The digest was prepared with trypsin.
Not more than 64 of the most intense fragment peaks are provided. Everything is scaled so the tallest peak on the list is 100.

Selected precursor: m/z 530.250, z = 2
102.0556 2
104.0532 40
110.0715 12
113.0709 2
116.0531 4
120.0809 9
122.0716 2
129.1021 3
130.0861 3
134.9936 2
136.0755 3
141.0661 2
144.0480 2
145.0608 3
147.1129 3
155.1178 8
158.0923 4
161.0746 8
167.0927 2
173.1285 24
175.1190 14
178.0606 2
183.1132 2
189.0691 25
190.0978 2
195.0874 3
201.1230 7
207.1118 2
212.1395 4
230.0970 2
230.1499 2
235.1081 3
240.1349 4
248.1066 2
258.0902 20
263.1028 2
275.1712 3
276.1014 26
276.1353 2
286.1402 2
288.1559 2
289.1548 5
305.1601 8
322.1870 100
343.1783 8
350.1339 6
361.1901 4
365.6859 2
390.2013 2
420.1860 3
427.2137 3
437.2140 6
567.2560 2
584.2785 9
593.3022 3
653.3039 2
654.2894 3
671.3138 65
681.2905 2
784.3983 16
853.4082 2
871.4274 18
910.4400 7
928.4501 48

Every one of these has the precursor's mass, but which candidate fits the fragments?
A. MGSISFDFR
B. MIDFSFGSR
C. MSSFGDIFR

The answer is A.

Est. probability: 0.99
Interpreted peaks:
- 322.1870: y2
- 671.3138: y5
- 928.4501: y8
- 104.0532: immonium M
- 276.1014: b3
- 189.0691: b2
- 173.1285: int(SI-CO)
- 258.0902: b3-H2O
- 871.4274: y7
- 784.3983: y6
- 175.1190: y1
- 584.2785: y4
- 120.0809: immonium F
- 161.0746: a2
- 305.1601: y2-NH3
- 910.4400: y8-H2O
- 201.1230: int(SI)
- 437.2140: y3
- 350.1339: int(SFD)
- 158.0923: y1-NH3
- 145.0608: int(GS)
- 427.2137: y7-H2O²⁺
- 235.1081: int(SF)
- 420.1860: y3-NH3
- 654.2894: y5-NH3
- 207.1118: int(SF-CO)
- 263.1028: int(FD)
- 567.2560: y4-NH3
- 248.1066: a3
- 183.1132: int(SI-H2O)
- 653.3039: y5-H2O
- 288.1559: int(SIS)